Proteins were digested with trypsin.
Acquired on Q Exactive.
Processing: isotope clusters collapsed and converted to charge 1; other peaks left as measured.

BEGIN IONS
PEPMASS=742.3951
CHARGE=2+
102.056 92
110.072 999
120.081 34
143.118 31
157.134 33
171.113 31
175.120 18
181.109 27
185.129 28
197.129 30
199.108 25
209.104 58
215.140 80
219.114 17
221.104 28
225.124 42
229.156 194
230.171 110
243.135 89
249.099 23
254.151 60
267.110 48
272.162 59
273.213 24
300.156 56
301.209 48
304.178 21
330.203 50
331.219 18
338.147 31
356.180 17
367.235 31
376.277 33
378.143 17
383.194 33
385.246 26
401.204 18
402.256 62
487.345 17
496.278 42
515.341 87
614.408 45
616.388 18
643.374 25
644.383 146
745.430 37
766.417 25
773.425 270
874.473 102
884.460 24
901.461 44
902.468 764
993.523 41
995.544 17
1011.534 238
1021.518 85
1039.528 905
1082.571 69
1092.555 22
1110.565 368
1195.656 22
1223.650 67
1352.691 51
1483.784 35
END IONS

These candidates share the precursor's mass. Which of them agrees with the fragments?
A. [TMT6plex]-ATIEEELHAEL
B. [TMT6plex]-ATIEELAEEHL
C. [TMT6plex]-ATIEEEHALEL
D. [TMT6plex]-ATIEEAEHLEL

[TMT6plex]-ATIEEEHALEL, choice C. Matched b and y ions stand at 8 for A, 6 for B, 10 for C and 8 for D.

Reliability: 99%
Peak identities:
ion	m/z
H immonium	110.072
b7	1039.528
b6	902.468
b8	1110.565
b5	773.425
a7	1011.534
b4	644.383
cleaved tag	230.171
a6	874.473
E immonium	102.056
y2-H2O	243.135
b3	515.341
b7-H2O	1021.518
int TI	215.140
a8	1082.571
b9	1223.650
b2	402.256
int HA	209.104
b10	1352.691
b1	301.209
int EH	267.110
a5	745.430
precursor	1483.784
int AL-CO	157.134
int EHA	338.147
int TI-H2O	197.129
int AL	185.129
int HA-CO	181.109
b6-H2O	884.460
a1	273.213
int EH-H2O	249.099
a9	1195.656
b8-H2O	1092.555
a4	616.388
a3	487.345